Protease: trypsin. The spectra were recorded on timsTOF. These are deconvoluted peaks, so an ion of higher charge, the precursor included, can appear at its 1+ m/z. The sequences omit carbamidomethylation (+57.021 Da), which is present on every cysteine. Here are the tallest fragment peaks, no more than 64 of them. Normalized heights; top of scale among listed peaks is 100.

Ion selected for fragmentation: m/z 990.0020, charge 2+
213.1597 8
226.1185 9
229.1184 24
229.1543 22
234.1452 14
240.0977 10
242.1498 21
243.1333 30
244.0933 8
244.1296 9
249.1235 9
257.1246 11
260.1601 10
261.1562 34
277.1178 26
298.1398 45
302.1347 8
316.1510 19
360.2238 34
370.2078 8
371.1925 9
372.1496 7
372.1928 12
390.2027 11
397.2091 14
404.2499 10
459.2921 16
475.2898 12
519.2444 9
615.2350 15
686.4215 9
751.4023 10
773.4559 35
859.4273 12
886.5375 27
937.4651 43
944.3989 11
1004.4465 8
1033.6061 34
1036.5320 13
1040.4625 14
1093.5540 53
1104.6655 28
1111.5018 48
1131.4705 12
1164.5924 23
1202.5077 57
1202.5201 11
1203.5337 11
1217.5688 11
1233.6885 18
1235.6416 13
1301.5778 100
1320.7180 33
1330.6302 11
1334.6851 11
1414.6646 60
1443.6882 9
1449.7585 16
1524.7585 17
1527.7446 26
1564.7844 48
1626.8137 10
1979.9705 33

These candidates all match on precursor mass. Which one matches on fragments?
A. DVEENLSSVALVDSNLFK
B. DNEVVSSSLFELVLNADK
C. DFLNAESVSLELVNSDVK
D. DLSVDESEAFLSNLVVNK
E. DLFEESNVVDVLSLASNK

D; DLSVDESEAFLSNLVVNK. Per candidate, the matched b and y ions number 0 for A, 0 for B, 0 for C, 13 for D and 2 for E.

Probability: 99%
Fragment ions: y_2 at 261.1562, y_3 at 360.2238, y_4 at 459.2921, y_6 at 686.4215, y_7 at 773.4559, y_8 at 886.5375, y_9 at 1033.6061, y_11 at 1233.6885, y_12 at 1320.7180, y_13 at 1449.7585, y_14 at 1564.7844, b_2 at 229.1184, b_3 at 316.1510, y_2-NH3 at 244.1296, b_3-H2O at 298.1398, b_4-H2O at 397.2091, internal-SVD at 302.1347